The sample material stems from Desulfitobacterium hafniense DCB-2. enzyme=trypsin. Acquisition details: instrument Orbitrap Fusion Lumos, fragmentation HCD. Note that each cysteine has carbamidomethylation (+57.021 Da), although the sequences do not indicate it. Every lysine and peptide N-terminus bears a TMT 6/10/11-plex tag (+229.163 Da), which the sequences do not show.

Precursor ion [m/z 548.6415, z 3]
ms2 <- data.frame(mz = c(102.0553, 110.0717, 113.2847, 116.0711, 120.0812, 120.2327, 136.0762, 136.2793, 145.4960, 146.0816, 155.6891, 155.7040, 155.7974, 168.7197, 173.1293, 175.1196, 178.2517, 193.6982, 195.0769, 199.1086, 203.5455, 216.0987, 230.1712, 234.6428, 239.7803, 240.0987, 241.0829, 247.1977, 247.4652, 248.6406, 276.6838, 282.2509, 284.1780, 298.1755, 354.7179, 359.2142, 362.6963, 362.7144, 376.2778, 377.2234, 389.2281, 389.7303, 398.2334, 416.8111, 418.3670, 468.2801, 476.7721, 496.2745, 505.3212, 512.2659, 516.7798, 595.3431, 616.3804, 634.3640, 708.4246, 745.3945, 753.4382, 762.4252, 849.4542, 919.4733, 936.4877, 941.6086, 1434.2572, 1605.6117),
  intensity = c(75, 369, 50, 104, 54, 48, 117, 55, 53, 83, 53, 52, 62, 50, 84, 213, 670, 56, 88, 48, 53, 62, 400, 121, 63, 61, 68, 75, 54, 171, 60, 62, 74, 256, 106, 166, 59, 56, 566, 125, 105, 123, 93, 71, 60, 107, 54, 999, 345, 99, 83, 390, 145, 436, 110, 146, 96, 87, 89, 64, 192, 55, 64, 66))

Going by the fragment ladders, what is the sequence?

The precursor at m/z 548.6415, charge 3+, has a neutral mass of 1642.903 Da.

y ions read from the C-terminal end; the starting point is water plus a proton (19.018):
y1 376.2778: +357.2600 = K(+229.16)
y2 505.3212: +129.0434 = E
y3 634.3640: +129.0428 = E
y4 762.4252: +128.0612 = Q
y5 849.4542: +87.0290 = S
y6 936.4877: +87.0335 = S
What is left from the last y ion to MH+: 707.42 = a gap, left open

b series, N-terminal residue first, counted from a proton (1.007):
b1 359.2142: +358.2069 = E with the terminal +229.16
b2 496.2745: +137.0603 = H
b3 595.3431: +99.0686 = V
b4 708.4246: +113.0815 = L/I

Peptide: EHVLSSQEEK | calculated mass: 1642.893 Da. The steps do not tell L from I, so the letters chosen there are not shown by the ladders.

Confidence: secure, 99%
Peak assignments:
  102.0553 imm. E
  110.0717 imm. H
  216.0987 int. SQ
  230.1712 intact tag
  248.6406 b2^2
  298.1755 b3^2
  354.7179 b4^2
  359.2142 b1
  376.2778 y1
  389.2281 b5-H2O^2
  398.2334 b5^2
  468.2801 a2
  496.2745 b2
  505.3212 y2
  516.7798 y7-NH3^2
  595.3431 b3
  634.3640 y3
  708.4246 b4
  745.3945 y4-NH3
  762.4252 y4
  849.4542 y5
  936.4877 y6